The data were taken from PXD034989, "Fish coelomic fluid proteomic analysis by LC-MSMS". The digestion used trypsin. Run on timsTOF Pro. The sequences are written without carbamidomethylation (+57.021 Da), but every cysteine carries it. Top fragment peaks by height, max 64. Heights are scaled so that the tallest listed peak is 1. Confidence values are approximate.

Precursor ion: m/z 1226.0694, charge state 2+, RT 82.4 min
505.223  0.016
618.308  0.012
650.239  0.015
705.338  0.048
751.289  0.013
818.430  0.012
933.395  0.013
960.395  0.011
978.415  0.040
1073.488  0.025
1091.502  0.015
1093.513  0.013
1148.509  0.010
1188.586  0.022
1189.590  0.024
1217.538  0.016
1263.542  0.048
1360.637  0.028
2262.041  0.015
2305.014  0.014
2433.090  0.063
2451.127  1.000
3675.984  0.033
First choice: TSCSDVTNILGDPCLLSIDNEK, 0.99
PTMs: only the fixed ones; Elemental formula: C100H167N27O40S2; Monoisotopic mass: 2450.1305 Da; Mass error: -2.6 ppm; Bonds covered: 11 of 21; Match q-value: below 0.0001; Observed mass: 2450.124 Da
Fragment annotation: y4 at 505.223 | y5 at 618.308 | y6 at 705.338 | y7 at 818.430 | y10 at 1188.586 | y12 at 1360.637 | b6 at 650.239 | b7 at 751.289 | b9 at 978.415 | b10 at 1091.502 | b11 at 1148.509 | b12 at 1263.542 | b21 at 2305.014 | b9-H2O at 960.395 | b10-H2O at 1073.488 | precursor-NH3^2+ at 1217.538 | precursor at 2451.127 | y10 iso1 at 1189.590